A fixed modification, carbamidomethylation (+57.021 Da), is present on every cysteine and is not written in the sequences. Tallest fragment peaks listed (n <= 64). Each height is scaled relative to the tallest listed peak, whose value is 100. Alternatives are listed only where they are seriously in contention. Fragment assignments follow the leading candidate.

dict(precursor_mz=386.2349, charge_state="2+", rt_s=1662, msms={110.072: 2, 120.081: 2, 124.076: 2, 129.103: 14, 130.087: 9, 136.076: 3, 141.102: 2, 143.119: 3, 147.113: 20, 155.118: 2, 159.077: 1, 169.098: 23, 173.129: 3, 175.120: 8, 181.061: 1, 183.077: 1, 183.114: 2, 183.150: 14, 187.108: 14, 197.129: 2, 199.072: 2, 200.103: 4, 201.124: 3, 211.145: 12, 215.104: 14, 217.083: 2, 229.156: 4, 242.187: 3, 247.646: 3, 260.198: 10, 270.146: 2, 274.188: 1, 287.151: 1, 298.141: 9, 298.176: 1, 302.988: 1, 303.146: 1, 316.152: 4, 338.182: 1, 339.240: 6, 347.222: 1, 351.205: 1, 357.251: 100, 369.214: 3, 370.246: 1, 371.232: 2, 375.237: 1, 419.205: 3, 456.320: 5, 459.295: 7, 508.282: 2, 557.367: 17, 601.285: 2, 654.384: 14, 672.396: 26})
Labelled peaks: y1 +K at 147.113, y2 +L at 260.198, y3 +P at 357.251, y4 +V at 456.320, y5 +T at 557.367, y6 +N(deam) at 672.396, b2 +VN(deam) at 215.104, b3 +T at 316.152, y1-H2O at 129.103, y1-NH3 at 130.087, y2-H2O at 242.187, y3-H2O at 339.240, y6-H2O at 654.384, b3-H2O at 298.141, a2 at 187.108, internal-TV-CO at 173.129, internal-TV-H2O at 183.114, internal-PL-CO at 183.150, internal-VP at 197.129, internal-N(deam)T-H2O at 199.072, internal-TV at 201.124, internal-PL at 211.145, internal-N(deam)T at 217.083, internal-TVP at 298.176
Proposed sequence: VN(deam)TVPLK
How sure: confident
Elemental formula: C35H62N8O11
Calculated mass: 770.4538 Da
Share of listed intensity explained: 76%
Cleavages seen: 6 of 6
Source protein: TBC1 domain family member 22B (TBC1D22B, Q9NU19)
Protein's organism: Homo sapiens
Observed mass: 770.455 Da

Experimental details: Species: Homo sapiens. Digestion protease: trypsin. Fragmentation was done with HCD.